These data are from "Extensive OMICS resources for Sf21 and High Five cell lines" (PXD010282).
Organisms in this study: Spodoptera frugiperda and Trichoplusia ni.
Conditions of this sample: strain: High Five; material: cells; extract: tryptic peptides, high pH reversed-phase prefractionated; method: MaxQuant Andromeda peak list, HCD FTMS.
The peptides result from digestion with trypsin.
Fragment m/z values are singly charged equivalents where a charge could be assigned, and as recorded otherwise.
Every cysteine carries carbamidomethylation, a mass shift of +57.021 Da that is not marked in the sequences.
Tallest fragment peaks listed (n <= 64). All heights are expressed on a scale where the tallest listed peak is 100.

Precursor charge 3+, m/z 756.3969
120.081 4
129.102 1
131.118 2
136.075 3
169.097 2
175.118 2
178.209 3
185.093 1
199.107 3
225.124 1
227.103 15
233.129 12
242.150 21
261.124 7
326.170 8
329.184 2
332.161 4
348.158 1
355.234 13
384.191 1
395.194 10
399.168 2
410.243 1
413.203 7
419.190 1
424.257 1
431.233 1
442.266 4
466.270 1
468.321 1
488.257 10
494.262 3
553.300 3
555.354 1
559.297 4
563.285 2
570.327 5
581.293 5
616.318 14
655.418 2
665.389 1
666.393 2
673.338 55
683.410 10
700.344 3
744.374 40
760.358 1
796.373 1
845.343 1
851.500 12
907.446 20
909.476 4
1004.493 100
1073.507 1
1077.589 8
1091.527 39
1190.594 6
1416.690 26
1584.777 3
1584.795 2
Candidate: LQLLSGAPAPEVSPYAGGAGGAGAR
P(correct): 99%
Alternative assignments: nothing close
Mods: none | Precursor mass error: -0.8 ppm | Backbone bonds with an ion: 17 of 24 | Taxon: Trichoplusia ni | Stretches of unproven order: L1-Q2, G6-A7, P8-A9, P10-E11, G21-A24
Labelled peaks:
1004.493 → y_12
673.338 → y_9
744.374 → y_10
1091.527 → y_13
1416.690 → y_16
242.150 → b_2
907.446 → y_11
227.103 → int(PE)
616.318 → y_8
355.234 → b_3
851.500 → b_9
233.129 → int(PY-CO)
488.257 → y_6
683.410 → b_7
395.194 → int(PAPE)
326.170 → int(PEV)
1077.589 → b_11
261.124 → int(PY)
413.203 → int(PEVS)
1190.594 → y_14
581.293 → int(PAPEVS)
332.161 → int(PYA)
559.297 → y_7
442.266 → int(QLLS)
494.262 → int(PAPEV)
136.075 → immonium Y
199.107 → int(PE-CO)
1584.777 → y_18
329.184 → int(LSGA)
175.118 → y_1
655.418 → a_7
169.097 → int(AP)
185.093 → int(SP)
555.354 → b_5
348.158 → int(SPY)
419.190 → int(SPYA)
468.321 → b_4
431.233 → y_5
1073.507 → y_13-H2O
225.124 → b_2-NH3